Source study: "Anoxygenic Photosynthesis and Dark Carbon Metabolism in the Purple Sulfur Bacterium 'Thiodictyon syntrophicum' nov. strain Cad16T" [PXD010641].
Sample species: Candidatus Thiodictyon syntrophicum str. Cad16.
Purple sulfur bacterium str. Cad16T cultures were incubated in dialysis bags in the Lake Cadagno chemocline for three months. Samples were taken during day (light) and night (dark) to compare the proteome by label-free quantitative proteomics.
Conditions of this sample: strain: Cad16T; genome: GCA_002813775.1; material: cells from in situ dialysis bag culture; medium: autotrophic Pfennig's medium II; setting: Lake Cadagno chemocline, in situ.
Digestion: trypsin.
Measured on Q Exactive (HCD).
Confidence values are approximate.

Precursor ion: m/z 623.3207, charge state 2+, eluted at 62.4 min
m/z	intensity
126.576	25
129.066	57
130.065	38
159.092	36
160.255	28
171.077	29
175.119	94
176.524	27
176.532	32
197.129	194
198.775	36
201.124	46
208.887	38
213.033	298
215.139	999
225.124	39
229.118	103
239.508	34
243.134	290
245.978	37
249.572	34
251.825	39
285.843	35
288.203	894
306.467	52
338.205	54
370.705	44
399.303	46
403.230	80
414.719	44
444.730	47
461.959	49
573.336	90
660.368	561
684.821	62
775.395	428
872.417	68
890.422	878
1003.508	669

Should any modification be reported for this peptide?
No reportable modification.

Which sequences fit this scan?
- EIIDDSGLDIR (confidence 99%)

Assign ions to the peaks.
175.12 = y1 | 288.20 = y2 | 403.23 = y3 | 573.34 = y5 | 660.37 = y6 | 775.40 = y7 | 890.42 = y8 | 1003.51 = y9 | 243.13 = b2 | 872.42 = y8-H2O | 225.12 = b2-H2O | 338.21 = b3-H2O | 215.14 = a2 | 201.12 = int(ID-CO) | 229.12 = int(ID)

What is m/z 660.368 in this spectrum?
The annotation at m/z 660.368 is y6, which stands for the last 6 residues (SGLDIR), charge 1+.

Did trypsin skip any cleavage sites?
No site was missed.

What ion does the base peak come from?
Ion a2 is the peak at m/z 215.139: the first 2 residues (EI), charge 1+, minus CO.